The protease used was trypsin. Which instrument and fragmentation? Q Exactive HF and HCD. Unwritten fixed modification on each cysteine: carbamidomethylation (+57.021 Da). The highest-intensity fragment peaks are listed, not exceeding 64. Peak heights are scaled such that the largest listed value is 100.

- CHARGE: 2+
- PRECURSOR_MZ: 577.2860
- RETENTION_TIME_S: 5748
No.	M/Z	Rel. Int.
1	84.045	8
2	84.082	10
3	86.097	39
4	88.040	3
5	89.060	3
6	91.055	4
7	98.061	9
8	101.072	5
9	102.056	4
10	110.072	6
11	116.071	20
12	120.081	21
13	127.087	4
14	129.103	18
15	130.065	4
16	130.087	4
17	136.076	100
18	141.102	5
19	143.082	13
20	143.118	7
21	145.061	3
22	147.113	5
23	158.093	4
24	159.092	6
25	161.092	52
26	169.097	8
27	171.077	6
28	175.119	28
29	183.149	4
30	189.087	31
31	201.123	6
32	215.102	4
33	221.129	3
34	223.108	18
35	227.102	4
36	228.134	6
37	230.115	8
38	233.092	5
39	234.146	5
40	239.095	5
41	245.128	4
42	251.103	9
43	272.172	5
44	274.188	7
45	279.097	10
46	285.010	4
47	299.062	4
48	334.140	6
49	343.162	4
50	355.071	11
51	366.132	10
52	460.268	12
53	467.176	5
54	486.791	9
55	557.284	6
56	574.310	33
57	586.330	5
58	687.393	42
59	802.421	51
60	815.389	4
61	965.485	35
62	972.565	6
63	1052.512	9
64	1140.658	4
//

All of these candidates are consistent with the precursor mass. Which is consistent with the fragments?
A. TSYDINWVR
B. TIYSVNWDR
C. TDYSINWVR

A; TSYDINWVR. Matches among the b and y ions: 10 for A, 2 for B and 7 for C.

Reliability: high
Explained peaks:
136.076: immonium Y
161.092: a2
802.421: y6
687.393: y5
86.097: immonium L/I
965.485: y7
574.310: y4
189.087: b2
175.119: y1
223.108: internal-SY-CO
460.268: y3
366.132: internal-SYD
279.097: internal-YD
251.103: internal-SY
1052.512: y8
274.188: y2
334.140: b3-H2O
159.092: immonium W
171.077: b2-H2O
557.284: y4-NH3
228.134: internal-IN
233.092: internal-SY-H2O
467.176: b4
343.162: internal-DIN
158.093: y1-NH3
88.040: immonium D